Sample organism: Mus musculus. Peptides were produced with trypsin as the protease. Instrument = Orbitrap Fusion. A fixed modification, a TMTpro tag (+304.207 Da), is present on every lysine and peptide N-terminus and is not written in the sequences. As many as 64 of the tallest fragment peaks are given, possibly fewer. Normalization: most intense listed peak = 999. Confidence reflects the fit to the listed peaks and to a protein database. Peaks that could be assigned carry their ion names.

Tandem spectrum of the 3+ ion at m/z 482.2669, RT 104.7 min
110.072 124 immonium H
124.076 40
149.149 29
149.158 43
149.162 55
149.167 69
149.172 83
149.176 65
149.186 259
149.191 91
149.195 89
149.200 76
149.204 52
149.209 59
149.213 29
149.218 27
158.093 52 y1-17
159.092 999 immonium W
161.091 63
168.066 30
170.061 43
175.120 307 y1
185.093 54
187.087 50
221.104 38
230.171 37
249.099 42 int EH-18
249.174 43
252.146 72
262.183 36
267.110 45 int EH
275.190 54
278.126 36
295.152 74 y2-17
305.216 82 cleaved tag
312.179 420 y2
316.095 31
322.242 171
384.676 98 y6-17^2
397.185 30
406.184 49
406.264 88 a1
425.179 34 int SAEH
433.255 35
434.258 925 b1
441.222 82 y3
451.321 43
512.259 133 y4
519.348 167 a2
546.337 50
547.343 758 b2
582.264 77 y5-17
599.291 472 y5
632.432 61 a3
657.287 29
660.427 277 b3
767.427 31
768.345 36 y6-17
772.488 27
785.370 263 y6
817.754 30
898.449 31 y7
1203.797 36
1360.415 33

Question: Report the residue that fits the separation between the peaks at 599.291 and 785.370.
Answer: With a residue mass of 186.079, tryptophan (W) matches the gap of 186.079.

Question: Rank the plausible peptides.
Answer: ELLWSAEHR
Match probability: 99%
Also possible: none

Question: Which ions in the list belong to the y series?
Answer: y1, y2, y3, y4, y5, y6 and y7.